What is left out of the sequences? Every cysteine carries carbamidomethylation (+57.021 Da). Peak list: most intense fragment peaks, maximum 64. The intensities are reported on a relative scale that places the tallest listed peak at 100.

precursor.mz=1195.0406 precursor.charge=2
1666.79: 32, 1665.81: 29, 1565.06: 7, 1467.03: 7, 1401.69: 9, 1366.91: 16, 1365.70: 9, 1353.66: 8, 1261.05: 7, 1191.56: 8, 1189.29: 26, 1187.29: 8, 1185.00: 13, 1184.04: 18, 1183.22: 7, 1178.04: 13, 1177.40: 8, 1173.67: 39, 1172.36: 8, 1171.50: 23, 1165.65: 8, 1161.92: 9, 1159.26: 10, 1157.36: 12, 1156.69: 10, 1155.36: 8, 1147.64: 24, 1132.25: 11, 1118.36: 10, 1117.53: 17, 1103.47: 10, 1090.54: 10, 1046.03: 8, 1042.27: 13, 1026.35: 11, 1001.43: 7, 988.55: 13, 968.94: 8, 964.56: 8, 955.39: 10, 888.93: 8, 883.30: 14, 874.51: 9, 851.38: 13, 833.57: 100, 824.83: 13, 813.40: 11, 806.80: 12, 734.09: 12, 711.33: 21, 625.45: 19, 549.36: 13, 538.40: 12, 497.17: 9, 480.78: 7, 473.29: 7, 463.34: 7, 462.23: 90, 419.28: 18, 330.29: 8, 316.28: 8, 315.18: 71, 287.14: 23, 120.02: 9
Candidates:
1. [+43.0058]-TGLFYVPTNHVCMDYEPFR 90%
Elemental formula: C108H153N27O31S2
Mass error: -0.0 ppm
Bonds covered: 9 of 18
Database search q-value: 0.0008
Measured neutral mass: 2388.067 Da
Annotation: {"120.02": "immonium F", "287.14": "a3+", "315.18": "b3+", "419.28": "y3+", "462.23": "b4+", "463.34": "b4+ M+1", "625.45": "b5+", "711.33": "y5+", "833.57": "y13++", "964.56": "y15++", "1117.53": "y8+", "1118.36": "y8+ M+1", "1156.69": "b10-NH3+", "1173.67": "b10+", "1353.66": "y10+", "1665.81": "y13+", "1666.79": "y13+ M+1"}

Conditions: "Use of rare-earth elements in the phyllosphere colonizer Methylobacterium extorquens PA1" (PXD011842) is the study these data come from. Derived from Methylorubrum extorquens PA1. Experimental condition: strain: PA1; material: bacterial cells; setting: in planta (Arabidopsis thaliana phyllosphere). Digestion protease: trypsin. The instrument in this experiment was Orbitrap Fusion; ions were fragmented by HCD. Fragments were measured at unit resolution, so match them within 0.5 m/z.